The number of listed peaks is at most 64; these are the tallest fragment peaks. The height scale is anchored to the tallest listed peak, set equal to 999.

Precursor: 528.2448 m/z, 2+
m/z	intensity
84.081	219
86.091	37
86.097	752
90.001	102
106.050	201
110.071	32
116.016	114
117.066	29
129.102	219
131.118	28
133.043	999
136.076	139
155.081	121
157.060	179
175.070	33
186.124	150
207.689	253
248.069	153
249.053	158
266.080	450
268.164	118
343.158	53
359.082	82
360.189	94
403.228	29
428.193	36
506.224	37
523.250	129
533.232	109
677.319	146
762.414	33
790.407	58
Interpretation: SSK[+57.0215]YPGLC[+57.0215]S
Conf.: moderate, 70%
Alternative assignments: [+57.0215]-SSKYPGLC[+57.0215]S [very low, 20%]
Protein match: Cysteine-rich venom protein (A0A646QDZ6)
Position in protein: 204-212
Observed mass: 1054.475 Da
Marked peaks (first sequence): 86.097 immonium L/I, 106.050 y1, 133.043 immonium C(cam), 136.076 immonium Y, 155.081 int(PG), 157.060 b2-18, 175.070 b2, 248.069 y2-18, 266.080 y2, 268.164 int(PGL), 343.158 b3-17, 360.189 b3, 428.193 int(PGLC[+57.0215]), 506.224 b4-17, 523.250 b4, 533.232 y5, 677.319 b6, 762.414 a7, 790.407 b7

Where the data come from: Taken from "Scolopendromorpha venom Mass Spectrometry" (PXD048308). Digestion of the proteins employed trypsin. The instrument used was Q Exactive HF.